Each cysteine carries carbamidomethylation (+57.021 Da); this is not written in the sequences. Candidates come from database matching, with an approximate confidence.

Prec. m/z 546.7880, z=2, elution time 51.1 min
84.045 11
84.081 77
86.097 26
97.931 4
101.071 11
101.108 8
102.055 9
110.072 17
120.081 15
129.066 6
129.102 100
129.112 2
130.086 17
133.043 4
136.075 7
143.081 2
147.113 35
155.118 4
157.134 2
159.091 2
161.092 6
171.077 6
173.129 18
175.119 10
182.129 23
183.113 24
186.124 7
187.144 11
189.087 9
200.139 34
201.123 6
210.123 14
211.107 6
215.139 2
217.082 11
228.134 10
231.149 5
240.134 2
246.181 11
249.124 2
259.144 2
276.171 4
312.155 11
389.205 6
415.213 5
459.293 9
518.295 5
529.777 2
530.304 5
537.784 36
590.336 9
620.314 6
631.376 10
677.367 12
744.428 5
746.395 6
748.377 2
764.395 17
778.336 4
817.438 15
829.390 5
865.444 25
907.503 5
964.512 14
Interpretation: QVTSSMGGVVK, probability 0.99
PTMs: none
Bonds covered: 8 of 10
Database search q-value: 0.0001
From protein: Charged multivesicular body protein 1b (NEMVEDRAFT_v1g226856, A7S5F7)
Protein's organism: Nematostella vectensis
Neutral mass: 1091.561 Da
Peaks accounted for: imm(Q-NH3) = 84.045 | imm(K-NH3) = 84.081 | a1 = 101.071 | imm(K) = 101.108 | y1-H2O = 129.102 | y1-NH3 = 130.086 | y1 = 147.113 | a2 = 200.139 | b2-H2O = 210.123 | b2-NH3 = 211.107 | b2 = 228.134 | y2 = 246.181 | b3-NH3 = 312.155 | y5 = 459.293 | precursor-H2O++ = 537.784 | y6 = 590.336 | y7 = 677.367 | y8 = 764.395 | b9-H2O = 829.390 | y9 = 865.444 | y10 = 964.512

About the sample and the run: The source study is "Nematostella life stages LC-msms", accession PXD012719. Taxonomy: Nematostella vectensis. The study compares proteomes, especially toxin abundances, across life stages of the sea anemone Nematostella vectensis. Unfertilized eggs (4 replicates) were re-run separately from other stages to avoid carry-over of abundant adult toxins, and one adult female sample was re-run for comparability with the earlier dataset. The digest was prepared with trypsin. Fragment spectra were generated by HCD and measured on Q Exactive.